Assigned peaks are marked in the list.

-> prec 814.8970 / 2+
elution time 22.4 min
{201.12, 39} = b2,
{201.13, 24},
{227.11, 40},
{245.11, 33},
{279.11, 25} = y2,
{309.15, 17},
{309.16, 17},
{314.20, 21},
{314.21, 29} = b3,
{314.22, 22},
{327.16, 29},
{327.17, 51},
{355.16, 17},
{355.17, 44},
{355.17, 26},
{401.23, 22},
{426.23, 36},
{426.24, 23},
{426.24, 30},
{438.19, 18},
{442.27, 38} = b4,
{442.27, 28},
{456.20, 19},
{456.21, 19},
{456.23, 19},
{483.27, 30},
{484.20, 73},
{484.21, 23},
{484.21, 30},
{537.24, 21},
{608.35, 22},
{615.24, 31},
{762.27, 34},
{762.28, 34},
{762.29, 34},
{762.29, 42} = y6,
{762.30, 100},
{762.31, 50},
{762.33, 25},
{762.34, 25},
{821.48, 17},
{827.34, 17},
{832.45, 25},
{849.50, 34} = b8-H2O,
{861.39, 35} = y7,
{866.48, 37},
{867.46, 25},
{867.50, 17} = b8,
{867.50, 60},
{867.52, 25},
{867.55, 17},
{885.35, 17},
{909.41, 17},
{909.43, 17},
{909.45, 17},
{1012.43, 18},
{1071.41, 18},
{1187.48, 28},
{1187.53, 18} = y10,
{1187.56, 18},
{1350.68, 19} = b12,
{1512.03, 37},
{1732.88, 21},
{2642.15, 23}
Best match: SILQPTQVPEQEME - probable, 90%
PTMs: none
Matched intensity: 16%
Bonds covered: 6 of 13
Residues whose order the peaks leave open: S1-I2, P5-Q7, P9-E12, M13-E14

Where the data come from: Taxonomy: Homo sapiens. The sample: run type: fraction series; strain: IHW09093; material: HLA-homozygous B lymphoblastoid cells; medium: RPMI with 15% fetal bovine serum and sodium pyruvate; extract: HLA-DQ-bound peptides (SPVL3 antibody affinity eluate); fraction: RP-HPLC fraction 21. Digestion: none; peptides measured without protease treatment. Mass spectrometer: TripleTOF 5600.